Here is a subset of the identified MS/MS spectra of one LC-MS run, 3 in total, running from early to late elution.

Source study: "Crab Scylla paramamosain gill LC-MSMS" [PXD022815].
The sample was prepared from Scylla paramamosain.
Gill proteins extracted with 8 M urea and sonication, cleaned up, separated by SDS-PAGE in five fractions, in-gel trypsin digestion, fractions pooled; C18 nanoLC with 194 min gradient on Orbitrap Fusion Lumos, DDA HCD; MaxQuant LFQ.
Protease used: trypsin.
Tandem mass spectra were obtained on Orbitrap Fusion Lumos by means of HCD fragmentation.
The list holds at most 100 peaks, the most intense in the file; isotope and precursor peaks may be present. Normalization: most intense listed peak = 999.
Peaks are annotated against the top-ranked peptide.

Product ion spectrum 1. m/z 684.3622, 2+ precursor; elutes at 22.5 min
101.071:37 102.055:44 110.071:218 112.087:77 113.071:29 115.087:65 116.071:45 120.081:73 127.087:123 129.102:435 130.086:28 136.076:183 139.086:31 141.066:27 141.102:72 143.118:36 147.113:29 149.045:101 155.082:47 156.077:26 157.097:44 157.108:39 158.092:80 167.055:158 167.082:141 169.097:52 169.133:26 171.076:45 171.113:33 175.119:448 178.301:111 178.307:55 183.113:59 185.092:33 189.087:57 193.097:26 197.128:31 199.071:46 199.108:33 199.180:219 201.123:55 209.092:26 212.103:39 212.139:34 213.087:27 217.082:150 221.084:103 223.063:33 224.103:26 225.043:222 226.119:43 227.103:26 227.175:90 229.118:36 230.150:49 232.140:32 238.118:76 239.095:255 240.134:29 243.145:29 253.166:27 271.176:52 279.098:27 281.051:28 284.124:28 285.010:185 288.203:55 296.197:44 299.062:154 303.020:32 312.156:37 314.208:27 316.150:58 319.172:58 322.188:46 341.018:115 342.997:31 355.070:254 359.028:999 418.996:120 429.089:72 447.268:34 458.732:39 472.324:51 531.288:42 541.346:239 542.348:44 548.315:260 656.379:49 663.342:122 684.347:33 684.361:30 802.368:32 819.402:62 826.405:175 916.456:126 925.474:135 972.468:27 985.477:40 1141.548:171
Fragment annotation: 175.119 = y1 +R; 232.140 = y2 +G; 319.172 = y3 +S; 447.268 = y4 +K; 548.315 = y5 +T; 663.342 = y6 +D; 826.405 = y7 +Y; 925.474 = y8 +V; 1141.548 = y10 +SE; 227.175 = b2 +LL; 314.208 = b3 +S; 157.108 = y1-18; 158.092 = y1-17; 531.288 = y5-17; 296.197 = b3-18; 199.180 = a2; 684.361 = precursor(2+); 316.150 = internal-SEV; 102.055 = E immonium; 112.087 = R-17 immonium; 136.076 = Y immonium
Interpretation: LLSEVYDTKSGR
Probability correct: 0.99

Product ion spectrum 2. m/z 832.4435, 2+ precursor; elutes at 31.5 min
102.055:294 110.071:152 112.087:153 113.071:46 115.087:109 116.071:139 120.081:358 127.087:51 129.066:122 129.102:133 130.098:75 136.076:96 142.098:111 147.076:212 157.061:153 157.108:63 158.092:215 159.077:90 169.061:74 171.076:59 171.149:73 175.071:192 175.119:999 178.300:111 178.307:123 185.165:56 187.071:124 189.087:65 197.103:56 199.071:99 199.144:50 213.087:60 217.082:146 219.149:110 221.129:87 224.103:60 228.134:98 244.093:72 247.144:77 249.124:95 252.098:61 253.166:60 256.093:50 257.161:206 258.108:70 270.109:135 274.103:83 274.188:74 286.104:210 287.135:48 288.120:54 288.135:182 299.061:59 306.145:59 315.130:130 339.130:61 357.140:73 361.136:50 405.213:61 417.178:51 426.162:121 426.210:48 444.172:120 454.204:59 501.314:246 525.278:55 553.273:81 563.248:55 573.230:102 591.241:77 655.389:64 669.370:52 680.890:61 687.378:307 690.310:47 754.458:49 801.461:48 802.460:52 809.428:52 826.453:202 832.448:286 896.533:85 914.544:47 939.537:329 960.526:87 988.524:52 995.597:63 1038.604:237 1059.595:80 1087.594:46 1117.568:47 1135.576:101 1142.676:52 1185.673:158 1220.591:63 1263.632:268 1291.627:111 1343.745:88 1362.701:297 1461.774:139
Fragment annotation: 175.119 = y1 +R; 274.188 = y2 +V; 501.314 = y5 +GAV; 687.378 = y7 +GE; 680.890 = y13(2+); 175.071 = b2 +SS; 361.136 = b4 +EG; 1220.591 = b12; 1291.627 = b13 +A; 157.108 = y1-18; 158.092 = y1-17; 257.161 = y2-17; 669.370 = y7-18; 826.453 = y8-17; 939.537 = y9-17; 1038.604 = y10-17; 1185.673 = y11-17; 1343.745 = y13-17; 157.061 = b2-18; 286.104 = b3-18; 444.172 = b5-18; 591.241 = b6-18; 690.310 = b7-18; 147.076 = a2; 1263.632 = a13; 832.448 = precursor(2+); 129.066 = internal-GA; 159.077 = internal-GT; 169.061 = internal-EG-18; 171.149 = internal-VV-28; 187.071 = internal-EG; 189.087 = internal-SE-28; 199.071 = internal-SE-18; 199.144 = internal-VV; 217.082 = internal-SE; 219.149 = internal-FV-28; 221.129 = internal-TF-28; 228.134 = internal-GAV; 244.093 = internal-GEG; 247.144 = internal-FV; 249.124 = internal-TF; 256.093 = internal-SEG-18; 258.108 = internal-EGA; 270.109 = internal-EGT-18; 274.103 = internal-SEG; 288.120 = internal-EGT; 288.135 = internal-GTF-18; 306.145 = internal-GTF; 315.130 = internal-GEGA; 405.213 = internal-GTFV; 102.055 = E immonium; 112.087 = R-17 immonium; 120.081 = F immonium
Interpretation: SSEGTFVIRGEGAVVR
Probability correct: 0.99

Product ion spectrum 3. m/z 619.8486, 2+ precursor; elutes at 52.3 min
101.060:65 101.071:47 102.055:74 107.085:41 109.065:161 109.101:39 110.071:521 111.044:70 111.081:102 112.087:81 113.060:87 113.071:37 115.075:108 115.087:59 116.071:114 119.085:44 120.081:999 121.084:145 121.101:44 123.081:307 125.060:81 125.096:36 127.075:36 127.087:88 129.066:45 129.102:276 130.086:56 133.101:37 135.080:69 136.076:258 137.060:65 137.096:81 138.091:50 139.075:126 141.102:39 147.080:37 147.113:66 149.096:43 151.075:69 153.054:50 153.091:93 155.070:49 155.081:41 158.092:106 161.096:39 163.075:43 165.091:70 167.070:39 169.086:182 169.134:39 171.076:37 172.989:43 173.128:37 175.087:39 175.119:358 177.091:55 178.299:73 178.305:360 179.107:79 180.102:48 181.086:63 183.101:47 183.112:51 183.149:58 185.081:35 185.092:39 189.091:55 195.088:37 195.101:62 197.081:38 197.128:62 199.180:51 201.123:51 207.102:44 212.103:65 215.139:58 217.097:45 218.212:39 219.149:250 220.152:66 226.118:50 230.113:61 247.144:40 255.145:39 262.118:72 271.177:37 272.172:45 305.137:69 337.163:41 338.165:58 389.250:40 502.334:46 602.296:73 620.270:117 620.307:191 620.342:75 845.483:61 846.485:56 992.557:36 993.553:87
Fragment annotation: 175.119 = y1 +R; 389.250 = y3 +TI; 502.334 = y4 +L; 845.483 = y7 +NTQ; 992.557 = y8 +F; 247.144 = b2 +FV; 158.092 = y1-17; 271.177 = y2-17; 219.149 = a2; 101.071 = Q immonium; 112.087 = R-17 immonium; 120.081 = F immonium; 121.084 = F immonium isotope; 220.152 = a2 isotope; 846.485 = y7 isotope
Interpretation: FVFNTQLTIR
Probability correct: 0.98